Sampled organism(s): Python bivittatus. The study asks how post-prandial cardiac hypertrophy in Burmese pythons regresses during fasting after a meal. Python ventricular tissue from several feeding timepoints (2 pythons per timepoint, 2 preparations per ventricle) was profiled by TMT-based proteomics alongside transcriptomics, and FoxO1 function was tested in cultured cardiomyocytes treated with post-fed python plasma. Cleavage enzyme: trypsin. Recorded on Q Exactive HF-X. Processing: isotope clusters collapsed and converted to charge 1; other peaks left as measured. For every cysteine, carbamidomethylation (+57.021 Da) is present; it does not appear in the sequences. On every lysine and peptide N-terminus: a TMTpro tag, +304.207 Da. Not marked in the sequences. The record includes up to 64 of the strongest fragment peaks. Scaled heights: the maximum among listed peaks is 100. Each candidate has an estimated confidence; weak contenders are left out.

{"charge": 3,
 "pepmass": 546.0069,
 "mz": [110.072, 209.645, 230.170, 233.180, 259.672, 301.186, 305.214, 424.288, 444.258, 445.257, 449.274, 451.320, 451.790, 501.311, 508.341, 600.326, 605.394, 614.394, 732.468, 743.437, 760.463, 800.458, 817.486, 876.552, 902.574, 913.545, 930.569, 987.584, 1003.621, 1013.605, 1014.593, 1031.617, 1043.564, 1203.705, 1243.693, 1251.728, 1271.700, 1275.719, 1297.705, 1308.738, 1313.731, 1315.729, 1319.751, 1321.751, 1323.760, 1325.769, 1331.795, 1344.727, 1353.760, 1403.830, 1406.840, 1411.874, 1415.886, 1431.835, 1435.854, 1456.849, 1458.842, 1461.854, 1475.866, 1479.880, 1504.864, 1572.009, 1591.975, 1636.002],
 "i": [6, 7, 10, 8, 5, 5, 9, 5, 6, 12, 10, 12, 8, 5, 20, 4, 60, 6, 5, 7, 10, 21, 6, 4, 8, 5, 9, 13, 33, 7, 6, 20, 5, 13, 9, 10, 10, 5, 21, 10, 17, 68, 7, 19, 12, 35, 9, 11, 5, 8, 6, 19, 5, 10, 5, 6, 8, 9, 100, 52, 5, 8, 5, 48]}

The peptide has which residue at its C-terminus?
That is lysine (K).

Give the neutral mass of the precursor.
It comes to 1634.999 Da, via (m/z − 1.00728) × 3.

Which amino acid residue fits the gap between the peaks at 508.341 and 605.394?
Gap: 97.053 | Match: proline (P) | Residue mass: 97.053

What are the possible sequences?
{"GRIEGLTPGK": "firm, 99%"}

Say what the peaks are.
y3 605.394
precursor 1636.002
a7 1003.621
b5-NH3 800.458
y2 508.341
b7 1031.617
y7-H2O 987.584
y1 451.320
b4 760.463
b6 930.569
tag ion 305.214
a6 902.574
b7-H2O 1013.605
b4-NH3 743.437
b3-NH3 614.394
b7-NH3 1014.593
b5 817.486
b6-NH3 913.545
a4 732.468
b2++ 259.672
b2-NH3 501.311
y6 876.552